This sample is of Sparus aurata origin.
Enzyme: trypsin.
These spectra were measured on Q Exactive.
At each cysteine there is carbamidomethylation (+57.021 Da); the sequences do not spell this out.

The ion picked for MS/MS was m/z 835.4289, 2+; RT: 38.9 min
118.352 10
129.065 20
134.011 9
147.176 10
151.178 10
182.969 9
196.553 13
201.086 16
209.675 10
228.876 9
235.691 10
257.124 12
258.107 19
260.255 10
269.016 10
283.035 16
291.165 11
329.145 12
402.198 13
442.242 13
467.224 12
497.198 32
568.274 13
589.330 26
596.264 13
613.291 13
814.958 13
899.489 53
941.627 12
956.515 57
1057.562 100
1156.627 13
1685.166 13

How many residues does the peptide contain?
Its length is 19 residues.

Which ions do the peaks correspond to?
291.165  y3 +GSK
589.330  y6 +AVQ
899.489  y10
956.515  y11 +G
1057.562  y12 +T
1156.627  y13 +V
129.065  b2 +GA
258.107  b3 +E
329.145  b4 +A
613.291  b7 +ANV
402.198  y4-17
497.198  b6-17
596.264  b7-17
201.086  AE internal
257.124  AAN internal

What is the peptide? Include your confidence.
{"GAEAANVTGPGGVAVQGSK": "99%"}

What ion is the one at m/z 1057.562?
The peak at m/z 1057.562 is the ion y12, which here means the last 12 residues (TGPGGVAVQGSK), charge 1+.

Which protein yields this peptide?
Y box binding protein 1 (YBX1, A0A671THS3), residues 82 to 100.

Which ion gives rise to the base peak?
Ion y12 is the peak at m/z 1057.562: the last 12 residues (TGPGGVAVQGSK), charge 1+.

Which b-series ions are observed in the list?
b2, b3, b4 and b7.